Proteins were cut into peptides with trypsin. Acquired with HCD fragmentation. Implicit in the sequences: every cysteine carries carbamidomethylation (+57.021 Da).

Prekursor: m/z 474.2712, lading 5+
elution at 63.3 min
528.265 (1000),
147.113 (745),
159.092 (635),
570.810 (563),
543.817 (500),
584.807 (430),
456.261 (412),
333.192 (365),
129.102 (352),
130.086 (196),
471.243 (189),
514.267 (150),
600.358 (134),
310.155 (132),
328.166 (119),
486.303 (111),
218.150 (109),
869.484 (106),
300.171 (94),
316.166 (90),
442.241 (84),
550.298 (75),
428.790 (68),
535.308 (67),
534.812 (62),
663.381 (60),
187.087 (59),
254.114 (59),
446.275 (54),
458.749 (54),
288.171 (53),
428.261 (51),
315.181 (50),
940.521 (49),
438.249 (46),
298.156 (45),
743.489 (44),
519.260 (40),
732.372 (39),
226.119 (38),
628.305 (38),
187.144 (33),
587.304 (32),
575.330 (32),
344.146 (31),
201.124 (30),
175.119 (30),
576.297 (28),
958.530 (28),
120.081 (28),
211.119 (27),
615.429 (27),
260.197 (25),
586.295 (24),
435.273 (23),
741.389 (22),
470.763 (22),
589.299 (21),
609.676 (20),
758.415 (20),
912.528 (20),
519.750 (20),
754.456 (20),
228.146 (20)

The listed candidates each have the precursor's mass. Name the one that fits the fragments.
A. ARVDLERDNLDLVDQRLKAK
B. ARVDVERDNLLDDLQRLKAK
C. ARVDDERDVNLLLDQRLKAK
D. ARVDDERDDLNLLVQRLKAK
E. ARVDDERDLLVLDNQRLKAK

ARVDVERDNLLDDLQRLKAK, option B.

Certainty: fairly high, 90%
Ion assignments: 129.102: y(1)-H2O+ | 130.086: y(1)-NH3+ | 147.113: y(1)+ | 201.124: y(2)-NH3+ | 211.119: b(2)-NH3+ | 218.150: y(2)+ | 228.146: b(2)+ | 344.146: DVE internal | 428.790: y(7)++ | 442.241: b(4)+ | 471.243: b(8)++ | 486.303: y(8)++ | 519.260: b(9)-H2O++ | 519.750: b(9)-NH3++ | 528.265: b(9)++ | 534.812: y(9)-H2O++ | 535.308: y(9)-NH3++ | 543.817: y(9)++ | 576.297: b(10)-NH3++ | 584.807: b(10)++ | 600.358: y(10)++ | 609.676: y(15)+++ | 615.429: y(5)+ | 743.489: y(6)+